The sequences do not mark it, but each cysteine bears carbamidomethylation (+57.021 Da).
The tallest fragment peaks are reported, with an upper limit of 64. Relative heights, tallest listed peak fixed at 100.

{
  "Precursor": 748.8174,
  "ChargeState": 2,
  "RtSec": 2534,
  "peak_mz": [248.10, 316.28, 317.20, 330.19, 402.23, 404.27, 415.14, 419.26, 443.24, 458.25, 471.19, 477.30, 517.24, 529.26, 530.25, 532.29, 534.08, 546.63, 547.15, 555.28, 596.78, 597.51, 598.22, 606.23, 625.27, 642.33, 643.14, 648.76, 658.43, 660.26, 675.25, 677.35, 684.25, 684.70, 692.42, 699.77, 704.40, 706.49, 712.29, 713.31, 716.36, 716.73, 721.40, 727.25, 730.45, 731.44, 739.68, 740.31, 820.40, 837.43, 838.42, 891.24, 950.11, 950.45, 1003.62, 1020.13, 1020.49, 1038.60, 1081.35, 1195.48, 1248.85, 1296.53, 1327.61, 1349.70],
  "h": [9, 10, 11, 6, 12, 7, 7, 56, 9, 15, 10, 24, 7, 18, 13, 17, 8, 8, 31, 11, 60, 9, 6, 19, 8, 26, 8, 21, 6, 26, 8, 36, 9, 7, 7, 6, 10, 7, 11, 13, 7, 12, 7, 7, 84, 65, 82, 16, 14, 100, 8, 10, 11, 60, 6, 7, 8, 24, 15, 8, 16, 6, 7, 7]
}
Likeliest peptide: AETNMLCAENESK
Estimated probability: 99%
Competing matches: none
Modified residues: only the fixed ones | Theoretical neutral mass: 1495.6283 Da | Share of listed intensity explained: 51% | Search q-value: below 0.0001 | Measured neutral mass: 1495.620 Da
Annotation: 837.43 = y7; 739.68 = parent-H2O 2+; 950.45 = y8; 419.26 = y7 2+; 677.35 = y6; 547.15 = b5; 660.26 = b6; 642.33 = b6-H2O; 477.30 = y4; 648.76 = y11 2+; 606.23 = y5; 529.26 = b5-H2O; 1081.35 = y9; 820.40 = b7; 713.31 = y12 2+; 891.24 = b8; 1195.48 = y10; 643.14 = b6-H2O M+1; 1020.49 = b9; 838.42 = y7 M+1; 330.19 = y6-H2O 2+; 1296.53 = y11; 598.22 = y10 2+

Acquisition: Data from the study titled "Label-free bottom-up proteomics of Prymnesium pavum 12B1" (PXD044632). Source organism: Prymnesium parvum. Recorded for this sample: strain: 12B1; material: lyophilized cell pellet; extract: tryptic peptides (urea/SDS lysate). Digestion of the proteins employed trypsin. Data were collected with CID fragmentation on Orbitrap Fusion. Expect fragment mass errors of up to 0.5 m/z.